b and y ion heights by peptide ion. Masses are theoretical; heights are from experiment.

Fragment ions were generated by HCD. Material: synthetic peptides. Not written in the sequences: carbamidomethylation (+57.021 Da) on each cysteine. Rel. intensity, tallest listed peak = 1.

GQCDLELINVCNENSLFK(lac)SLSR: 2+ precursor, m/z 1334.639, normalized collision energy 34
pico m/z 175.119, int. 0.632 (y1)
pico m/z 186.087, int. 0.359 (b2)
pico m/z 262.151, int. 0.482 (y2)
pico m/z 375.235, int. 0.245 (y3)
pico m/z 461.145, int. 0.156 (b4)
pico m/z 462.267, int. 1.000 (y4)
pico m/z 662.383, int. 0.647 (y5)
pico m/z 809.452, int. 0.650 (y6)
pico m/z 922.536, int. 0.325 (y7)
pico m/z 1009.568, int. 0.393 (y8)
pico m/z 1123.611, int. 0.634 (y9)
pico m/z 1252.653, int. 0.372 (y10)
pico m/z 1366.696, int. 0.433 (y11)

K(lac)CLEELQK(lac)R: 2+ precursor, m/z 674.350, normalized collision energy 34
pico m/z 175.119, int. 0.249 (y1)
pico m/z 375.235, int. 0.101 (y2)
pico m/z 503.294, int. 0.169 (y3)
pico m/z 616.378, int. 0.273 (y4)
pico m/z 745.420, int. 0.357 (y5)
pico m/z 874.463, int. 0.597 (y6)
pico m/z 987.547, int. 1.000 (y7)

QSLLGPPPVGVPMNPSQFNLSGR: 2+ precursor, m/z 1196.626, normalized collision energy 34
pico m/z 175.119, int. 0.387 (y1)
pico m/z 216.098, int. 0.214 (b2)
pico m/z 329.182, int. 0.252 (b3)
pico m/z 898.959, int. 0.133 (y17++)
pico m/z 1005.511, int. 0.296 (y9)
pico m/z 1119.554, int. 0.125 (y10)
pico m/z 1347.647, int. 1.000 (y12)
pico m/z 1503.737, int. 0.147 (y14)
pico m/z 1699.858, int. 0.126 (y16)
pico m/z 1699.884, int. 0.126 (b17)

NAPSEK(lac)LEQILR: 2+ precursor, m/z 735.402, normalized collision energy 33
pico m/z 175.119, int. 1.000 (y1)
pico m/z 186.087, int. 0.216 (b2)
pico m/z 283.140, int. 0.122 (b3)
pico m/z 288.203, int. 0.151 (y2)
pico m/z 642.862, int. 0.648 (y10++)
pico m/z 658.388, int. 0.205 (y5)
pico m/z 771.472, int. 0.302 (y6)
pico m/z 971.588, int. 0.252 (y7)
pico m/z 1100.631, int. 0.217 (y8)
pico m/z 1187.663, int. 0.434 (y9)
pico m/z 1284.716, int. 0.439 (y10)

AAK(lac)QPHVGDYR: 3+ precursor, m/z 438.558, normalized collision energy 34
pico m/z 143.081, int. 0.092 (b2)
pico m/z 175.119, int. 0.141 (y1)
pico m/z 338.182, int. 1.000 (y2)
pico m/z 343.198, int. 0.074 (b3)
pico m/z 373.683, int. 0.163 (y6++)
pico m/z 422.209, int. 0.109 (y7++)
pico m/z 453.209, int. 0.010 (y3)
pico m/z 471.256, int. 0.009 (b4)
pico m/z 510.231, int. 0.187 (y4)
pico m/z 586.296, int. 0.013 (y9++)
pico m/z 609.299, int. 0.260 (y5)
pico m/z 621.815, int. 0.010 (y10++)
pico m/z 746.358, int. 0.148 (y6)
pico m/z 843.411, int. 0.616 (y7)
pico m/z 971.469, int. 0.037 (y8)

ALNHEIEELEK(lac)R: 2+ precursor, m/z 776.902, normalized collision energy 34
pico m/z 175.119, int. 0.312 (y1)
pico m/z 185.128, int. 0.075 (b2)
pico m/z 299.171, int. 0.065 (b3)
pico m/z 375.235, int. 0.311 (y2)
pico m/z 436.230, int. 0.179 (b4)
pico m/z 504.278, int. 0.107 (y3)
pico m/z 565.273, int. 0.326 (b5)
pico m/z 617.362, int. 0.135 (y4)
pico m/z 627.820, int. 0.382 (y9++)
pico m/z 678.357, int. 0.112 (b6)
pico m/z 684.841, int. 0.141 (y10++)
pico m/z 746.404, int. 0.132 (y5)
pico m/z 875.447, int. 0.644 (y6)
pico m/z 988.531, int. 1.000 (y7)
pico m/z 1117.573, int. 0.850 (y8)
pico m/z 1178.569, int. 0.073 (b10)
pico m/z 1254.632, int. 0.240 (y9)
pico m/z 1368.675, int. 0.079 (y10)

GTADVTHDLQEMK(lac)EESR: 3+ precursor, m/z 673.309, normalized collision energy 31
pico m/z 159.076, int. 0.711 (b2)
pico m/z 175.119, int. 0.589 (y1)
pico m/z 262.151, int. 0.455 (y2)
pico m/z 345.140, int. 0.169 (b4)
pico m/z 360.680, int. 0.135 (y5++)
pico m/z 391.194, int. 0.291 (y3)
pico m/z 426.200, int. 0.157 (y6++)
pico m/z 444.209, int. 0.085 (b5)
pico m/z 455.717, int. 0.034 (b9++)
pico m/z 519.746, int. 0.041 (b10++)
pico m/z 520.236, int. 0.863 (y4)
pico m/z 545.257, int. 0.024 (b6)
pico m/z 584.267, int. 0.139 (b11++)
pico m/z 611.293, int. 0.016 (y9++)
pico m/z 682.315, int. 0.135 (b7)
pico m/z 720.352, int. 1.000 (y5)
pico m/z 737.336, int. 0.172 (y11++)
pico m/z 787.859, int. 0.157 (y12++)
pico m/z 797.342, int. 0.201 (b8)
pico m/z 814.367, int. 0.003 (b14++)
pico m/z 837.394, int. 0.046 (y13++)
pico m/z 851.393, int. 0.776 (y6)
pico m/z 894.907, int. 0.159 (y14++)
pico m/z 910.427, int. 0.158 (b9)
pico m/z 922.404, int. 0.043 (b16++)
pico m/z 930.426, int. 0.575 (y15++)
pico m/z 980.435, int. 0.452 (y7)
pico m/z 1038.485, int. 0.203 (b10)
pico m/z 1108.494, int. 0.177 (y8)
pico m/z 1167.528, int. 0.286 (b11)
pico m/z 1221.578, int. 0.189 (y9)
pico m/z 1298.568, int. 0.049 (b12)
pico m/z 1336.605, int. 0.192 (y10)
pico m/z 1473.664, int. 0.015 (y11)

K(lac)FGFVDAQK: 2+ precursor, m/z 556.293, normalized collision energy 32
pico m/z 147.113, int. 0.174 (y1)
pico m/z 275.171, int. 0.166 (y2)
pico m/z 346.208, int. 0.237 (y3)
pico m/z 348.192, int. 0.181 (b2)
pico m/z 354.190, int. 0.009 (y6++)
pico m/z 405.213, int. 0.257 (b3)
pico m/z 461.235, int. 0.181 (y4)
pico m/z 483.240, int. 0.007 (b8++)
pico m/z 552.282, int. 0.050 (b4)
pico m/z 560.304, int. 0.142 (y5)
pico m/z 651.350, int. 0.016 (b5)
pico m/z 707.372, int. 0.099 (y6)
pico m/z 764.394, int. 1.000 (y7)
pico m/z 837.414, int. 0.004 (b7)
pico m/z 911.462, int. 0.314 (y8)
pico m/z 965.473, int. 0.004 (b8)

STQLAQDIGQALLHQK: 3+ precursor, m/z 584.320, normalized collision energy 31
pico m/z 138.089, int. 0.035 (y2++)
pico m/z 147.113, int. 1.000 (y1)
pico m/z 189.087, int. 0.280 (b2)
pico m/z 263.161, int. 0.020 (y4++)
pico m/z 275.171, int. 0.096 (y2)
pico m/z 317.146, int. 0.223 (b3)
pico m/z 319.703, int. 0.069 (y5++)
pico m/z 355.221, int. 0.039 (y6++)
pico m/z 412.230, int. 0.255 (y3)
pico m/z 419.251, int. 0.010 (y7++)
pico m/z 447.761, int. 0.107 (y8++)
pico m/z 501.267, int. 0.117 (b5)
pico m/z 525.314, int. 0.299 (y4)
pico m/z 561.817, int. 0.245 (y10++)
pico m/z 625.846, int. 0.086 (y11++)
pico m/z 638.398, int. 0.242 (y5)
pico m/z 661.365, int. 0.608 (y12++)
pico m/z 709.436, int. 0.331 (y6)
pico m/z 717.907, int. 0.163 (y13++)
pico m/z 744.352, int. 0.211 (b7)
pico m/z 781.936, int. 0.109 (y14++)
pico m/z 837.494, int. 0.022 (y7)
pico m/z 857.436, int. 0.010 (b8)
pico m/z 894.516, int. 0.899 (y8)
pico m/z 1007.600, int. 0.197 (y9)
pico m/z 1042.516, int. 0.027 (b10)
pico m/z 1122.627, int. 0.103 (y10)
pico m/z 1321.722, int. 0.050 (y12)

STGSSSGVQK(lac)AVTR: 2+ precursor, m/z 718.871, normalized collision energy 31
pico m/z 175.119, int. 1.000 (y1)
pico m/z 189.087, int. 0.542 (b2)
pico m/z 246.108, int. 0.142 (b3)
pico m/z 276.167, int. 0.558 (y2)
pico m/z 333.140, int. 0.308 (b4)
pico m/z 375.235, int. 0.300 (y3)
pico m/z 446.272, int. 0.338 (y4)
pico m/z 465.772, int. 0.082 (y8++)
pico m/z 496.238, int. 0.028 (b10++)
pico m/z 564.226, int. 0.124 (b7)
pico m/z 581.291, int. 0.034 (b12++)
pico m/z 596.320, int. 0.147 (y11++)
pico m/z 624.831, int. 0.164 (y12++)
pico m/z 646.388, int. 0.313 (y5)
pico m/z 663.294, int. 0.085 (b8)
pico m/z 675.355, int. 0.022 (y13++)
pico m/z 774.447, int. 0.636 (y6)
pico m/z 873.515, int. 0.101 (y7)
pico m/z 930.537, int. 0.483 (y8)
pico m/z 1017.569, int. 0.620 (y9)
pico m/z 1104.601, int. 0.769 (y10)
pico m/z 1191.633, int. 0.017 (y11)
pico m/z 1248.654, int. 0.289 (y12)
pico m/z 1262.622, int. 0.036 (b13)